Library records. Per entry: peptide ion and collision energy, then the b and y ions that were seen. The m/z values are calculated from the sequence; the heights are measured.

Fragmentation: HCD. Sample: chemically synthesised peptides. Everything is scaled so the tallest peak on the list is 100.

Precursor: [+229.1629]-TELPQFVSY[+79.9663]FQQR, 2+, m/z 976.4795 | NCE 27
175.119 15 y_1
303.178 8 y_2
331.218 15 b_1
431.236 3 y_3
460.260 51 b_2
573.345 100 b_3
578.305 5 y_4
670.397 3 b_4
690.311 6 y_10 2+
798.456 11 b_5
821.334 3 y_5
908.366 16 y_6
945.524 14 b_6
1007.435 9 y_7
1044.593 20 b_7
1131.625 4 b_8
1154.503 9 y_8
1379.614 58 y_10
1492.698 12 y_11
1521.723 2 b_10
1621.741 4 y_12
1649.781 3 b_11
1777.840 4 b_12

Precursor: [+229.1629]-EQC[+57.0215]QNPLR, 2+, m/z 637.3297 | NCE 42
175.119 100 y_1
288.203 3 y_2
359.213 48 b_1
385.256 35 y_3
487.271 43 b_2
499.299 12 y_4
627.357 9 y_5
647.302 37 b_3
775.361 39 b_4
787.388 12 y_6
889.404 83 b_5
915.447 34 y_7
986.456 6 b_6

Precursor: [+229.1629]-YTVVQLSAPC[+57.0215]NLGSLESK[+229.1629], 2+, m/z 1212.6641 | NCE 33
376.276 19 y_1
393.234 27 b_1
463.308 45 y_2
494.281 38 b_2
592.350 27 y_3
593.350 80 b_3
667.353 5 y_10 2+
692.418 85 b_4
702.871 2 y_11 2+
705.434 14 y_4
792.466 21 y_5
820.477 92 b_5
849.488 45 y_6
933.561 77 b_6
962.572 13 y_7
1020.593 60 b_7
1076.615 7 y_8
1091.630 51 b_8
1236.646 4 y_9
1333.698 100 y_10
1404.735 23 y_11
1462.756 3 b_11
1491.767 27 y_12
1575.840 3 b_12
1604.852 12 y_13
1732.910 6 y_14
1831.979 3 y_15

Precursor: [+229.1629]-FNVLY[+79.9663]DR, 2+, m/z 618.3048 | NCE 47
175.119 100 y_1
290.146 10 y_2
377.239 26 b_1
491.282 66 b_2
533.176 8 y_3
590.350 31 b_3
646.260 6 y_4
703.434 8 b_4
745.328 5 y_5
859.371 3 y_6
1061.491 3 b_6

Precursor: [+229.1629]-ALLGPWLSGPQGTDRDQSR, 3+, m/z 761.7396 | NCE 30
175.119 33 y_1
262.151 7 y_2
301.207 24 b_1
331.172 100 y_5 2+
388.686 5 y_6 2+
390.210 75 y_3
414.291 39 b_2
505.237 9 y_4
527.375 33 b_3
580.276 10 y_10 2+
584.397 37 b_4
608.787 8 y_11 2+
652.303 10 y_12 2+
850.411 24 y_15 2+
867.529 27 b_6
878.922 51 y_16 2+
935.464 32 y_17 2+
947.505 97 b_16 2+
980.613 18 b_7
992.006 38 y_18 2+
1055.050 25 b_18 2+
1067.645 14 b_8
1124.667 12 b_9
1622.874 12 b_14

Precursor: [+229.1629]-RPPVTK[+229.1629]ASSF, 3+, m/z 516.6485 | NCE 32
166.086 79 y_1
193.639 15 b_1 2+
253.118 72 y_2
340.226 16 b_4 2+
386.271 49 b_1
569.379 23 b_6 2+
581.837 52 y_9 2+
604.898 28 b_7 2+
648.414 28 b_8 2+
691.930 19 b_9 2+
768.445 35 y_5
869.493 100 y_6
1162.667 34 y_9

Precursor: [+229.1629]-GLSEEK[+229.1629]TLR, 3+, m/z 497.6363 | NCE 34
175.119 100 y_1
287.192 5 b_1
288.203 6 y_2
373.758 29 y_4 2+
400.276 8 b_2
438.279 38 y_5 2+
487.308 36 b_3
546.317 11 y_7 2+
551.829 45 b_6 2+
602.353 67 b_7 2+
602.859 41 y_8 2+
616.350 24 b_4
658.895 78 b_8 2+
745.393 11 b_5

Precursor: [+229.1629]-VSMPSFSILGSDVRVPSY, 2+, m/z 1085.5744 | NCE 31
182.081 2 y_1
269.113 1 y_2
329.239 32 b_1
366.166 11 y_3
416.271 30 b_2
465.234 2 y_4
547.311 47 b_3
621.336 8 y_5
644.364 2 b_4
720.404 100 y_6
731.396 4 b_5
812.422 1 y_15 2+
835.431 2 y_7
853.461 18 b_14 2+
878.464 7 b_6
902.995 12 b_15 2+
965.496 7 b_7
979.484 9 y_9
995.037 6 b_17 2+
1078.580 10 b_8
1092.568 6 y_10
1191.665 6 b_9
1205.652 2 y_11
1248.686 1 b_10
1292.684 4 y_12
1450.745 17 b_12
1623.838 11 y_15
1841.910 2 y_17

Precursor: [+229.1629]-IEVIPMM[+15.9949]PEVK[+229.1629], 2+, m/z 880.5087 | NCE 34
343.254 22 b_1
376.276 28 y_1
472.297 54 b_2
475.344 18 y_2
538.788 2 y_7 2+
571.365 89 b_3
595.330 1 y_8 2+
604.387 1 y_3
684.449 100 b_4
701.440 37 y_4
781.502 3 b_5
912.543 8 b_6
1059.578 3 b_7
1076.568 20 y_7
1189.652 3 y_8
1288.721 1 y_9

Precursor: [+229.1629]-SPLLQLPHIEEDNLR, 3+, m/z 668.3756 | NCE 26
175.119 5 y_1
317.202 6 b_1
402.246 15 y_3
513.254 10 y_8 2+
517.273 4 y_4
527.339 18 b_3
558.342 30 b_8 2+
561.781 100 y_9 2+
614.884 13 b_9 2+
618.323 11 y_10 2+
640.423 17 b_4
646.315 6 y_5
679.406 6 b_10 2+
682.352 2 y_11 2+
743.927 4 b_11 2+
768.482 43 b_5
775.358 23 y_6
801.440 14 b_12 2+
843.962 6 y_14 2+
858.462 4 b_13 2+
881.566 42 b_6
888.442 19 y_7
915.004 2 b_14 2+
1025.501 9 y_8
1122.554 35 y_9
1235.638 2 y_10